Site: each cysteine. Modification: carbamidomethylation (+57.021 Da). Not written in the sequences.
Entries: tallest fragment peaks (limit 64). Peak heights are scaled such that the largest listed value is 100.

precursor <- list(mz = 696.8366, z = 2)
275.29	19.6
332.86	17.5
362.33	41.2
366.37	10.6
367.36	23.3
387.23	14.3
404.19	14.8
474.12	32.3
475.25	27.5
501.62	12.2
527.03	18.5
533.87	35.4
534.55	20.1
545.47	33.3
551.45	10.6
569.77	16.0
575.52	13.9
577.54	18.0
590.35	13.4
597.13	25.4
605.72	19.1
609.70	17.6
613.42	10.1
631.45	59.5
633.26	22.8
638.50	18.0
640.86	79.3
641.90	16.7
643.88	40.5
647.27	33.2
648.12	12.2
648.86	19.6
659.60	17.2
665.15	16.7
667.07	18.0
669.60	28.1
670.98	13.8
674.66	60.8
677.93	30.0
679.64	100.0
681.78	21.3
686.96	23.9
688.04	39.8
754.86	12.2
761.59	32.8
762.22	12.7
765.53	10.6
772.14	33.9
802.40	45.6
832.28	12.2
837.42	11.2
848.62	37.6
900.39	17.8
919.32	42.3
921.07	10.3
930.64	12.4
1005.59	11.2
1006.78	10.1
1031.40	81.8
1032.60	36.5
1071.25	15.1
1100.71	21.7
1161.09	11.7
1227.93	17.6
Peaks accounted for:
275.29	y2
362.33	y3
674.66	y6
761.59	y7
848.62	y8
919.32	y9
387.23	b4
474.12	b5
545.47	b6
1031.40	b11
900.39	b10-H2O
1100.71	b12-H2O
688.04	parent-H2O²⁺
1032.60	b11 13C
Ranking:
#1 (ac)-ATN(deam)GSASSAQLSQK: very strong
PTMs: acetylation on the N-terminus and deamidation on N3
Mass error: +4.2 ppm
Matched intensity: 31%
Order not fixed by the main ion series: A1-G4, A9-L11, Q13-K14

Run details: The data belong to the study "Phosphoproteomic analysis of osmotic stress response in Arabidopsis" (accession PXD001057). The sample material stems from Arabidopsis thaliana. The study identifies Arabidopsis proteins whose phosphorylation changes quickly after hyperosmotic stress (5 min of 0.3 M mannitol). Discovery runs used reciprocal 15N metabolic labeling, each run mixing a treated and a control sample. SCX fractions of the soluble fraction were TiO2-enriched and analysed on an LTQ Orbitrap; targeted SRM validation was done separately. Sample conditions: strain: Columbia-0; genotype: wild type; time: 10 d growth, 5 min treatment; medium: modified Murashige and Skoog liquid medium with 1% sucrose; extract: soluble fraction, phosphopeptides enriched by TiO2; fraction: SCX fraction 4. The spectra were recorded on LTQ Orbitrap. The fragment scans are low resolution (about ±0.5 m/z).